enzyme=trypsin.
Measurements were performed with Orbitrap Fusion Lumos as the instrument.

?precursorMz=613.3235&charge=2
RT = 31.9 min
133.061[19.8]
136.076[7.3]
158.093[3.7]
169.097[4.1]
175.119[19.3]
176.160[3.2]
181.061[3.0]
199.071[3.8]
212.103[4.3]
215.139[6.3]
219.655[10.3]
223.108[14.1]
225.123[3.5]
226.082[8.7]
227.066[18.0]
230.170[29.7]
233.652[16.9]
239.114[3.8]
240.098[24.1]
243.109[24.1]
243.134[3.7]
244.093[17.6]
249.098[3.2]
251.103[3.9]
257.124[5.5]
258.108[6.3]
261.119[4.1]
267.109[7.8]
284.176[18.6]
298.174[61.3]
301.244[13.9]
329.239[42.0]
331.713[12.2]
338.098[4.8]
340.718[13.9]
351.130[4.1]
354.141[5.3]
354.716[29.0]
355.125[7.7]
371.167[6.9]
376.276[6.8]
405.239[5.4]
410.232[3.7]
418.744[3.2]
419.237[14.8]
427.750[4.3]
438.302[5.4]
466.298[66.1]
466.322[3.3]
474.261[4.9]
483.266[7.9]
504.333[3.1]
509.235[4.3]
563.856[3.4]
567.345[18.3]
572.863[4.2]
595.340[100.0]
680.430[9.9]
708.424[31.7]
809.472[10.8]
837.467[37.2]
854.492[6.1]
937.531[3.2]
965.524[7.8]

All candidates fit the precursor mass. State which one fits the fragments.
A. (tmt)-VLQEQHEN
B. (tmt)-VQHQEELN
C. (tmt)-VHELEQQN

Selected: C, (tmt)-VHELEQQN.

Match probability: 0.99
Fragment assignments: 595.340 b3+, 466.298 b2+, 329.239 b1+, 837.467 b5+, 708.424 b4+, 230.170 whole tag, 354.716 b4++, 243.109 y2-H2O+, 240.098 int(EQ-H2O), 133.061 y1+, 567.345 a3+, 244.093 y2-NH3+, 419.237 b5++, 301.244 a1+, 809.472 a5+, 680.430 a4+, 483.266 b6++, 267.109 int(HE), 965.524 b6+, 371.167 y3-H2O+, 215.139 int(EL-CO), 258.108 int(EQ), 257.124 int(QQ), 438.302 a2+, 474.261 b6-H2O++, 509.235 int(HELE), 261.119 y2+, 239.114 int(HE-CO), 410.232 b5-H2O++, 243.134 int(EL), 225.123 int(EL-H2O), 937.531 a6+, 249.098 int(HE-H2O)